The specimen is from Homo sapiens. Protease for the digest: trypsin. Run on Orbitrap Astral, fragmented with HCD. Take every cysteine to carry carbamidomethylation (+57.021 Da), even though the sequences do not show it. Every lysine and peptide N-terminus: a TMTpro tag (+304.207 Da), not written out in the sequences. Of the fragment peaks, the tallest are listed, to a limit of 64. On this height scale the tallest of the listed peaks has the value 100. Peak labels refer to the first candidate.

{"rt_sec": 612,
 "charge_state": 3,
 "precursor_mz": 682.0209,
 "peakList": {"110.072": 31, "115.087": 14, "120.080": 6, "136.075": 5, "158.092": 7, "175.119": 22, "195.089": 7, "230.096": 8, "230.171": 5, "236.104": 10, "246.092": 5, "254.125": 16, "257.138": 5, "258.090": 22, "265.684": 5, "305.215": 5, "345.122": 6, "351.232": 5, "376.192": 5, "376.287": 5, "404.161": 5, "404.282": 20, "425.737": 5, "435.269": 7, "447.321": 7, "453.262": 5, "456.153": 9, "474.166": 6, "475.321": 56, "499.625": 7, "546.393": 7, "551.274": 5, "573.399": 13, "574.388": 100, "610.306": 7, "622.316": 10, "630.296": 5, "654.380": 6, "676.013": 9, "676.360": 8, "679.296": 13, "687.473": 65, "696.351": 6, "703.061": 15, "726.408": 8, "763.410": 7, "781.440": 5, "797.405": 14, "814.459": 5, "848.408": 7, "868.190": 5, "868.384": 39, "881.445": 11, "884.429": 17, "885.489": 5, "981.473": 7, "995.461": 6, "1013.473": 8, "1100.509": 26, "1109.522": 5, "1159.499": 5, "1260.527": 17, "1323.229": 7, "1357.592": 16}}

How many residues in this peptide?
15 residues long.

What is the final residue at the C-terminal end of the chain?
Arginine, R.

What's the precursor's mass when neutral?
In daltons, 2043.041, from (m/z − 1.00728) × 3.

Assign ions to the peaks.
175.12 y1 +R | 435.27 y3 +LF | 696.35 y5 +TC | 797.41 y6 +T | 884.43 y7 +S | 1013.47 y8 +E | 1100.51 y9 +S | 1260.53 y10 +C | 1357.59 y11 +P | 679.30 y11++ | 404.28 b1 +V | 475.32 b2 +A | 574.39 b3 +V | 687.47 b4 +L | 158.09 y1-NH3 | 995.46 y8-H2O | 376.29 a1 | 447.32 a2 | 546.39 a3 | 676.01 precursor-H2O+++ | 230.10 internal PC-CO | 258.09 internal PC | 345.12 internal PCS | 474.17 internal PCSE | 120.08 F immonium | 305.22 whole tag

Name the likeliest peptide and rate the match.
VAVLPCSESTTCLFR (99%)

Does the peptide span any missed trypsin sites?
Missed cleavages: none.